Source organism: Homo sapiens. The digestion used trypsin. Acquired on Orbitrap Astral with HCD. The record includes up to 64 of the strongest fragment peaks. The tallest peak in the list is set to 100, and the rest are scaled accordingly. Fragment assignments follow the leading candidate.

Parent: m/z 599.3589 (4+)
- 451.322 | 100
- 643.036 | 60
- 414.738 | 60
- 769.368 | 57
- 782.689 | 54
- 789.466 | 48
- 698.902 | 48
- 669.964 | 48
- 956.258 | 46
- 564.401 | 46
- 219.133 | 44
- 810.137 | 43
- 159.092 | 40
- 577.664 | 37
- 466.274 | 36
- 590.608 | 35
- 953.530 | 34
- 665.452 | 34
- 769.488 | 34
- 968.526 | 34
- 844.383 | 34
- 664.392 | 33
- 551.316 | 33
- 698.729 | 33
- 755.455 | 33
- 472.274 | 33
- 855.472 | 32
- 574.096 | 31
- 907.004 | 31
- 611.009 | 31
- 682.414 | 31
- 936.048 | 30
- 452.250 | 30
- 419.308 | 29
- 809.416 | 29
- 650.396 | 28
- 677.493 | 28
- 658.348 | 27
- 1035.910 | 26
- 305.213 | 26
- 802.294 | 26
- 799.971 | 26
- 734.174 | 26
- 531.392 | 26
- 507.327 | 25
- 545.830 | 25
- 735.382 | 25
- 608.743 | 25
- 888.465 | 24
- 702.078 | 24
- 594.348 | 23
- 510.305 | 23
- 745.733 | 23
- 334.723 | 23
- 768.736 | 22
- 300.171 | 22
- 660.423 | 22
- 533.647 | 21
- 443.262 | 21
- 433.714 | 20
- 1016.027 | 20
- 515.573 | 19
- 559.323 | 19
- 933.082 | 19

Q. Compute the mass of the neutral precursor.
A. 2393.406 Da. Working: subtract the proton mass 1.00728 from the m/z, then multiply by 4.

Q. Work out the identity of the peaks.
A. y1 +K(tmtpro) (451.322); y2 +L (564.401); y3 +T (665.452); y11(3+) (510.305); b3(2+) +(tmtpro)-LLH (334.723); b4 +T (769.488); b7(2+) +PHN (559.323); b9(2+) +PI (664.392); b9(3+) (443.262); b10(3+) +S (472.274); b12(2+) +LA (799.971); b12(3+) (533.647); b14(3+) +MT (611.009); y13-17(2+) (855.472); b10-18(2+) (698.902); b11-18(2+) (755.455); b14-18(2+) (907.004); whole tag (305.213)

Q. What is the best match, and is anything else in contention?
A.
1. (tmtpro)-LLHTPHNPISLAMTLK(tmtpro) (confidence 0.99)

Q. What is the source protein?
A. O-phosphoseryl-tRNA(Sec) selenium transferase (SEPSECS, Q9HD40), residues 363 to 378.